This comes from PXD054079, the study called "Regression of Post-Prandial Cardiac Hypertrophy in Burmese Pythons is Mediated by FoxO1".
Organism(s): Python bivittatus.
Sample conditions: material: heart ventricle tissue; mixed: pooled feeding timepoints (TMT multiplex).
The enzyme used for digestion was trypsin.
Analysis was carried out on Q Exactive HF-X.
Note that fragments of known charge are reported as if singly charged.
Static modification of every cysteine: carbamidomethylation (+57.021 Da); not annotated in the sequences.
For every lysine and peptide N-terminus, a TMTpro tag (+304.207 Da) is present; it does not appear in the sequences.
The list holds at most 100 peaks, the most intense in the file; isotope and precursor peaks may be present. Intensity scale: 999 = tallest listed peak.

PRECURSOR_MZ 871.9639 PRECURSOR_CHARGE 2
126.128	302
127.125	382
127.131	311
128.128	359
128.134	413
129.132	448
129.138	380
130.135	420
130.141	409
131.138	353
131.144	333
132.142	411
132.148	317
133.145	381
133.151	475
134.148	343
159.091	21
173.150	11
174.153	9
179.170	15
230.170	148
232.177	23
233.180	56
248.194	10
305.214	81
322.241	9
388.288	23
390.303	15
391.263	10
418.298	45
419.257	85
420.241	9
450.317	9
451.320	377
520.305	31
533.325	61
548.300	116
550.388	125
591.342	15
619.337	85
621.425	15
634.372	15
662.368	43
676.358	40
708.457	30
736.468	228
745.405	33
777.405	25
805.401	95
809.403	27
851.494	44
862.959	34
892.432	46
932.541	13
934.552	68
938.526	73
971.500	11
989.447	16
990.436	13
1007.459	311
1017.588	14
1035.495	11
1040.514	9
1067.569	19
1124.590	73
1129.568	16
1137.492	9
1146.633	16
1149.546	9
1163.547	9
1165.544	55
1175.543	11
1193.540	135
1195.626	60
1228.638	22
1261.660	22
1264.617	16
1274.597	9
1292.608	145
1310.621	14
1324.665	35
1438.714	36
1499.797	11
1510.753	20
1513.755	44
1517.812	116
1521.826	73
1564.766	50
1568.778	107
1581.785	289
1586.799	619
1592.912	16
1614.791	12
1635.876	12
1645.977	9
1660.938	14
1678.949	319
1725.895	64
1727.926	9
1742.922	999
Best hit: NEAGESDWVK (confidence 99%)
Chemical formula: C64[13C]14H121N15[15N]4O25 | Precursor mass error: +0.0 ppm | Backbone bonds with an ion: 9 of 9 | Protein match: Titin (TTN, A0A9F5I8Y1) | Protein positions: 17474-17483 | Protein's organism: Python bivittatus | Residues the ladder does not order: none
Ion assignments: 451.320 -> y(1); 550.388 -> y(2); 736.468 -> y(3); 851.494 -> y(4); 938.526 -> y(5); 1067.569 -> y(6); 1124.590 -> y(7); 1195.626 -> y(8); 1324.665 -> y(9); 419.257 -> b(1); 548.300 -> b(2); 619.337 -> b(3); 676.358 -> b(4); 805.401 -> b(5); 892.432 -> b(6); 1007.459 -> b(7); 1193.540 -> b(8); 1292.608 -> b(9); 989.447 -> b(7)-H2O; 990.436 -> b(7)-NH3; 1274.597 -> b(9)-H2O; 391.263 -> a(1); 520.305 -> a(2); 591.342 -> a(3); 777.405 -> a(5); 1165.544 -> a(8); 1264.617 -> a(9); 862.959 -> precursor-H2O^2; 1742.922 -> precursor; 159.091 -> imm W; 305.214 -> intact tag; 126.128 -> reporter; 127.125 -> reporter; 127.131 -> reporter; 128.128 -> reporter; 128.134 -> reporter; 129.132 -> reporter; 129.138 -> reporter; 130.135 -> reporter; 130.141 -> reporter; 131.138 -> reporter; 131.144 -> reporter; 132.142 -> reporter; 132.148 -> reporter; 133.145 -> reporter; 133.151 -> reporter; 134.148 -> reporter